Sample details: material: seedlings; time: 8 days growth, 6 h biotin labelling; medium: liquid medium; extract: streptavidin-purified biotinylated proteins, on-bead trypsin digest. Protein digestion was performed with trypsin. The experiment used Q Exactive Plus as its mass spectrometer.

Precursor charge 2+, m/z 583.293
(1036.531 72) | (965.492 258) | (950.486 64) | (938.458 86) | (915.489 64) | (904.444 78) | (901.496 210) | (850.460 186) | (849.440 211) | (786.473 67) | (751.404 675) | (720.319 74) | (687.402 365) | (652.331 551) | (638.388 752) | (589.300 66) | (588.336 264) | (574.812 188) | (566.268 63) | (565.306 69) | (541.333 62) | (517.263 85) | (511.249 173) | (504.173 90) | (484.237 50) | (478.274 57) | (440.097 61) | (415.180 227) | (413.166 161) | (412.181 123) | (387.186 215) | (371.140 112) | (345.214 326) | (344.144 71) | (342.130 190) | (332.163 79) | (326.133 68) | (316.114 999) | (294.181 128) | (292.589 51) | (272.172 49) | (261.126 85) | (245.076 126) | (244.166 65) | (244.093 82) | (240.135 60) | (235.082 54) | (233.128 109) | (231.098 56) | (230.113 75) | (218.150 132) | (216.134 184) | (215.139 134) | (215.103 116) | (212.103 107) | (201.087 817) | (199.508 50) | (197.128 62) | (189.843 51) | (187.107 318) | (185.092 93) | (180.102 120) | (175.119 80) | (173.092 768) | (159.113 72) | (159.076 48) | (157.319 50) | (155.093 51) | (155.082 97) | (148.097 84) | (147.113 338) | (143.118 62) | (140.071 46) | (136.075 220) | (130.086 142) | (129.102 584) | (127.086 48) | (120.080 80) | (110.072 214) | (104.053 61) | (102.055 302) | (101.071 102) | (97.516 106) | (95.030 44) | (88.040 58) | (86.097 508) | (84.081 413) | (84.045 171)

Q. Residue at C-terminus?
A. The residue is lysine (K).

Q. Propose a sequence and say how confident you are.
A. AEDVVSSM[Oxidation]LAK
Match confidence: 0.99

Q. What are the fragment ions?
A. 84.045 [imm E-H2O] | 84.081 [imm K-NH3] | 86.097 [imm L/I] | 88.040 [imm D] | 102.055 [imm E] | 104.053 [imm M] | 129.102 [y1-H2O] | 130.086 [y1-NH3] | 147.113 [y1] | 173.092 [a2] | 201.087 [b2] | 218.150 [y2] | 316.114 [b3] | 326.133 [int. EDV-H2O] | 332.163 [int. M[Oxidation]LA] | 344.144 [int. EDV] | 387.186 [a4] | 415.180 [b4] | 478.274 [y4] | 565.306 [y5] | 588.336 [y6-CH4SO] | 652.331 [y6] | 687.402 [y7-CH4SO] | 751.404 [y7] | 786.473 [y8-CH4SO] | 850.460 [y8] | 901.496 [y9-CH4SO] | 965.492 [y9]

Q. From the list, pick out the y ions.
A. y1, y2, y4, y5, y6, y7, y8 and y9.

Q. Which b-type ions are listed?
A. b2, b3 and b4.